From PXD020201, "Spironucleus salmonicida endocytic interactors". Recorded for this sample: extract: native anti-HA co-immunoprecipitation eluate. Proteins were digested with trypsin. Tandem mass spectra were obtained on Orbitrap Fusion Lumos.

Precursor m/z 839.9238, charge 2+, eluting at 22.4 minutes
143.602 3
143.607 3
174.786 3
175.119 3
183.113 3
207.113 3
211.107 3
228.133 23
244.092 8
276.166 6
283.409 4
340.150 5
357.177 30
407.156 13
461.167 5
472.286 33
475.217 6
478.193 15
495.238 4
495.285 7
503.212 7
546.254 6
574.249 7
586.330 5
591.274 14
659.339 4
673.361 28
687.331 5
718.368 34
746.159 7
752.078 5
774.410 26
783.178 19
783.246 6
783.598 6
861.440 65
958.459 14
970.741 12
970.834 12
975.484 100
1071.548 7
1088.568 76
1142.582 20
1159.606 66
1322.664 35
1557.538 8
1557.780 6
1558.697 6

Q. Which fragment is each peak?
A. y1 +R (175.119), y2 +T (276.166), y4 +PV (472.286), y5 +N (586.330), y6 +S (673.361), y7 +T (774.410), y8 +S (861.440), y9 +N (975.484), y10 +L (1088.568), y11 +A (1159.606), y12 +Y (1322.664), b2 +LN (228.133), b3 +E (357.177), b5 +YA (591.274), y9-NH3 (958.459), y10-NH3 (1071.548), y11-NH3 (1142.582), b2-NH3 (211.107), b3-NH3 (340.150), b4-NH3 (503.212), b5-NH3 (574.249), b6-NH3 (687.331), NE internal (244.092), NEY internal (407.156), NEYA internal (478.193)

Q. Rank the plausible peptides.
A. LNEYALNSTSNPVTR [0.98]

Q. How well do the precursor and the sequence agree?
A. Taking 839.9234 as the calculated m/z, the error equals +0.5 ppm.

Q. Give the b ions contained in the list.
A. b2, b3 and b5.

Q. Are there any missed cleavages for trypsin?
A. Count: 0.